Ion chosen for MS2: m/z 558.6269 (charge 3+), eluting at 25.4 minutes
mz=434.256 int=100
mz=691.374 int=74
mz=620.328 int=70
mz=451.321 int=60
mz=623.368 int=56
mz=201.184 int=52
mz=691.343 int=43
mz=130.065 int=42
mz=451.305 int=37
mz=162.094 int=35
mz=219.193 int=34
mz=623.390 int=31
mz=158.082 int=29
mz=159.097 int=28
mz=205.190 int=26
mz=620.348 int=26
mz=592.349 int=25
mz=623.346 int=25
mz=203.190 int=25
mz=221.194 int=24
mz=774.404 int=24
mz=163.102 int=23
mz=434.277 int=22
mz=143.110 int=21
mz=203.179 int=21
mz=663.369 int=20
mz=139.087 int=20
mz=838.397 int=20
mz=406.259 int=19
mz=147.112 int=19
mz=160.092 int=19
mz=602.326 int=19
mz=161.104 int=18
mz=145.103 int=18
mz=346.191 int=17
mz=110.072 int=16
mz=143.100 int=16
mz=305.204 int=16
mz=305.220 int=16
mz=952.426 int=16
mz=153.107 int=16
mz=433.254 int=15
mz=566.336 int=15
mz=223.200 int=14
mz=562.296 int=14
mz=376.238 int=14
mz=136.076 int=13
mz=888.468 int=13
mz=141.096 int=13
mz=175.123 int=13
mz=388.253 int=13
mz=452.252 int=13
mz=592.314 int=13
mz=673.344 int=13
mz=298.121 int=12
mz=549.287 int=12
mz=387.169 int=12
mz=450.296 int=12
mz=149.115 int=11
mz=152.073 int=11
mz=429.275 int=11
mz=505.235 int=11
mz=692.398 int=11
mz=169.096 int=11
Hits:
1. [+304.2054]-EWAM[+15.9949]NVGDK[+304.2054], probability 99%
Elemental formula: C59[13C]14H116N18[15N]2O22S
Explained intensity: 31%
Neutral mass: 1672.859 Da
Residues whose order the peaks leave open: N5-V6
Assignments:
mz=434.256 int=100 b1
mz=691.374 int=74 b3
mz=620.328 int=70 b2
mz=451.321 int=60 y1
mz=623.368 int=56 y3
mz=201.184 int=52 unassigned
mz=691.343 int=43 unassigned
mz=130.065 int=42 unassigned
mz=451.305 int=37 unassigned
mz=162.094 int=35 unassigned
mz=219.193 int=34 unassigned
mz=623.390 int=31 unassigned
mz=158.082 int=29 unassigned
mz=159.097 int=28 unassigned
mz=205.190 int=26 unassigned
mz=620.348 int=26 unassigned
mz=592.349 int=25 a2
mz=623.346 int=25 unassigned
mz=203.190 int=25 unassigned
mz=221.194 int=24 unassigned
mz=774.404 int=24 unassigned
mz=163.102 int=23 unassigned
mz=434.277 int=22 unassigned
mz=143.110 int=21 unassigned
mz=203.179 int=21 unassigned
mz=663.369 int=20 a3
mz=139.087 int=20 unassigned
mz=838.397 int=20 b4
mz=406.259 int=19 a1
mz=147.112 int=19 unassigned
mz=160.092 int=19 unassigned
mz=602.326 int=19 b2-H2O
mz=161.104 int=18 unassigned
mz=145.103 int=18 unassigned
mz=346.191 int=17 unassigned
mz=110.072 int=16 unassigned
mz=143.100 int=16 unassigned
mz=305.204 int=16 unassigned
mz=305.220 int=16 unassigned
mz=952.426 int=16 unassigned
mz=153.107 int=16 unassigned
mz=433.254 int=15 unassigned
mz=566.336 int=15 y2
mz=223.200 int=14 unassigned
mz=562.296 int=14 unassigned
mz=376.238 int=14 unassigned
mz=136.076 int=13 unassigned
mz=888.468 int=13 unassigned
mz=141.096 int=13 unassigned
mz=175.123 int=13 unassigned
mz=388.253 int=13 unassigned
mz=452.252 int=13 unassigned
mz=592.314 int=13 unassigned
mz=673.344 int=13 unassigned
mz=298.121 int=12 unassigned
mz=549.287 int=12 unassigned
mz=387.169 int=12 unassigned
mz=450.296 int=12 unassigned
mz=149.115 int=11 unassigned
mz=152.073 int=11 unassigned
mz=429.275 int=11 unassigned
mz=505.235 int=11 unassigned
mz=692.398 int=11 unassigned
mz=169.096 int=11 unassigned

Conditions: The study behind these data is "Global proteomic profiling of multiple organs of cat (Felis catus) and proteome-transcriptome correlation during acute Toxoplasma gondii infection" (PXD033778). Taxonomy: Felis catus. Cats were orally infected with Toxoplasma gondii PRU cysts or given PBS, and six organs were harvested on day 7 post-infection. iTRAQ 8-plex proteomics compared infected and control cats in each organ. Proteolysis: trypsin. Recorded on TripleTOF 5600.